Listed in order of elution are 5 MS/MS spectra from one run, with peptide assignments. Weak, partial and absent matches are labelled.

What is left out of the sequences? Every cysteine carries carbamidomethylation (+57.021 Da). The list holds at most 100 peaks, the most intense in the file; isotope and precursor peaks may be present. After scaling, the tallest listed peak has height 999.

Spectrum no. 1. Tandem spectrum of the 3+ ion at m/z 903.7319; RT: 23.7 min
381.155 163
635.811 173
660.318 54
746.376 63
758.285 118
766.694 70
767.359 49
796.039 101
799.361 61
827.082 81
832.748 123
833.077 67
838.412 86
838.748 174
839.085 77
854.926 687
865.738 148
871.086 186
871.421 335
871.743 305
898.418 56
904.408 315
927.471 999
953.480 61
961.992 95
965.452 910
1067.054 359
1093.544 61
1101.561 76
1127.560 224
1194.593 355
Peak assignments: 767.36 y7 | 965.45 y9 | 1093.54 y10 | 1194.59 y11 | 927.47 y18(2+) | 1067.05 y21-H3PO4(2+) | 381.16 b4-H3PO4 | 758.29 b7-H3PO4
Possible peptides:
#1 HSSS[+79.9663]PLS[+79.9663]PGGPTHLTKPTTTSSSER - 0.65
#2 HS[+79.9663]SSPLS[+79.9663]PGGPTHLTKPTTTSSSER - 0.15
#3 HSS[+79.9663]SPLS[+79.9663]PGGPTHLTKPTTTSSSER - 0.10
From protein: Nuclear receptor corepressor 2 (NCOR2, Q9Y618)

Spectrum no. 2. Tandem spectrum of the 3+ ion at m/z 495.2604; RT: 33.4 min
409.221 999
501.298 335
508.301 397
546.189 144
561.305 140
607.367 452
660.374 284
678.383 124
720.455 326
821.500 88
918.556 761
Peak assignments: 508.30 y4 | 607.37 y5 | 720.46 y6 | 821.50 y7 | 918.56 y8 | 501.30 y9-H3PO4(2+)
Possible peptides:
#1 TVPST[+79.9663]PTLVVPHR - 0.85
#2 T[+79.9663]VPSTPTLVVPHR - 0.05
#3 TVPS[+79.9663]TPTLVVPHR - 0.05
Share of listed intensity explained: 58%
From protein: Nucleoprotein TPR (TPR, P12270)

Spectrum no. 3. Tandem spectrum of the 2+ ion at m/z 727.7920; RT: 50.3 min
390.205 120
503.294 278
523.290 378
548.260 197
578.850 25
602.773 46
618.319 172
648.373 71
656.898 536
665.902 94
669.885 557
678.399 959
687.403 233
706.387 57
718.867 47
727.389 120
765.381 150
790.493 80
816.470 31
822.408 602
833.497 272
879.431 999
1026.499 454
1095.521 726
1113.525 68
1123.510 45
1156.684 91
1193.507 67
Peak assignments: 390.21 y3 | 503.29 y4 | 618.32 y5 | 765.38 y6 | 822.41 y7 | 879.43 y8 | 1026.50 y9 | 1193.51 y10 | 1095.52 y10-H3PO4 | 548.26 y10-H3PO4(2+)
Possible peptides:
#1 TCS[+79.9663]FGGFDLTNR - 0.95
Share of listed intensity explained: 50%
From protein: SAM and SH3 domain-containing protein 1 (SASH1, O94885)

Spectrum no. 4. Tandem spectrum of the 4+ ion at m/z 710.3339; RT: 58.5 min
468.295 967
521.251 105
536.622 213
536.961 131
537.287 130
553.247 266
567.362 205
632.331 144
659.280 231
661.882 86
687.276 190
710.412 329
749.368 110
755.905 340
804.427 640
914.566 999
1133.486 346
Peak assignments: 468.30 y4 | 567.36 y5 | 914.57 y8 | 755.91 y14(2+) | 804.43 y15(2+) | 536.62 y15(3+) | 1133.49 b10-H3PO4 | 687.28 internal PPES[+79.9663]PV | 536.96 y15(3+) isotope
Possible peptides:
#1 ISYT[+79.9663]PPES[+79.9663]PVPSYASSTPLHVPVPR - 0.30
#2 IS[+79.9663]YTPPES[+79.9663]PVPSYASSTPLHVPVPR - 0.10
#3 IS[+79.9663]YT[+79.9663]PPESPVPSYASSTPLHVPVPR - 0.05

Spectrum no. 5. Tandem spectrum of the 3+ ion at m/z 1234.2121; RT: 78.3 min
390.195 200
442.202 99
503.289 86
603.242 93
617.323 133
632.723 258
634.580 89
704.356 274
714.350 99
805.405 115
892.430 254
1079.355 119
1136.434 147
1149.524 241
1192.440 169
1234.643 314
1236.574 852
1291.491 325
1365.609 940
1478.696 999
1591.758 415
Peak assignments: 390.20 y3 | 503.29 y4 | 617.32 y5 | 704.36 y6 | 805.41 y7 | 892.43 y8 | 1149.52 y10 | 1236.57 y11 | 1365.61 y12 | 1478.70 y13 | 1591.76 y14 | 603.24 b6-H3PO4
Possible peptides:
#1 EGS[+79.9663]AFEDDDM[+15.9949]LVSTTTSNLLLESEQSTSNLNEK - 0.20
#2 EGSAFEDDDM[+15.9949]LVS[+79.9663]TTTSNLLLESEQSTSNLNEK - 0.20
#3 EGSAFEDDDM[+15.9949]LVSTTTS[+79.9663]NLLLESEQSTSNLNEK - 0.15
#4 EGSAFEDDDM[+15.9949]LVSTT[+79.9663]TSNLLLESEQSTSNLNEK - 0.10

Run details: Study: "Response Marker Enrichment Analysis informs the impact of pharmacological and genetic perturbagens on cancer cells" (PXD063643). Source species: Homo sapiens. This study builds and validates an enrichment method, Response Marker Enrichment Analysis, for inferring the effects of drugs on cancer cells from proteomics data. In this phosphoproteomics set, three acute myeloid leukaemia cell lines (P31/FUJ, MV4-11, HL-60) were treated with cytarabine for 2, 6 or 24 hours or left as controls, in triplicate, to build compound activity marker signatures. Sample details: strain: MV4-11; material: acute myeloid leukaemia cell line cells; health: acute myeloid leukaemia; treatment: cytarabine; dose: 2 µM; time: 2 h; extract: phosphopeptide enrichment (TiO2). For digestion, trypsin was used. Instrument | Q Exactive.